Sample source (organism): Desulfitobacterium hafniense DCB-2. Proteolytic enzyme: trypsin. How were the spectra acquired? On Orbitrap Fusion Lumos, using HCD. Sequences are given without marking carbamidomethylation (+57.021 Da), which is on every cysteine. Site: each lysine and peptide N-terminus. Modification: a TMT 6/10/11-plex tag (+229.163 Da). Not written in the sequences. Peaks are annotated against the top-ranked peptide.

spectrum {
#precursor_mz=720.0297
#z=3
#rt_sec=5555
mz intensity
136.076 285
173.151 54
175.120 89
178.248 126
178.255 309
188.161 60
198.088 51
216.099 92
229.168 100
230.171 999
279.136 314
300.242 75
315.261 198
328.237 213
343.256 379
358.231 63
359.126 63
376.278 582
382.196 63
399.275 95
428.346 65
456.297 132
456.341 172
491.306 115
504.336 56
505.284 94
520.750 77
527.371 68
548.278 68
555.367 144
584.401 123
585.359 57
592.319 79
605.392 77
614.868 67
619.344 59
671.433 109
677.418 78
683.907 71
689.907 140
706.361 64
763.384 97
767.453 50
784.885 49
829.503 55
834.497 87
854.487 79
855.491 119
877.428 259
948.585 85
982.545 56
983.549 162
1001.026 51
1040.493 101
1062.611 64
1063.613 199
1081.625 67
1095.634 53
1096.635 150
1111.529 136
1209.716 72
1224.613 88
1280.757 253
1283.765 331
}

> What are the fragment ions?
279.14 is y2; 505.28 is b3; 592.32 is b4; 706.36 is b5; 763.38 is b6; 877.43 is b7; 1040.49 is b8; 1111.53 is b9; 1224.61 is b10; 136.08 is imm(Y); 230.17 is cleaved tag

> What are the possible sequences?
* STSSNGNYALINTNVNPY, 99%

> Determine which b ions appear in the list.
b3, b4, b5, b6, b7, b8, b9 and b10.

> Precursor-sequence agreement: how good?
Theoretical m/z = 720.0253, thus error = +6.1 ppm.

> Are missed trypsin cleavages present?
No.

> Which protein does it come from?
Putative cell wall binding repeat 2-containing protein (Dhaf_4482, B8FWI5), residues 741 to 758.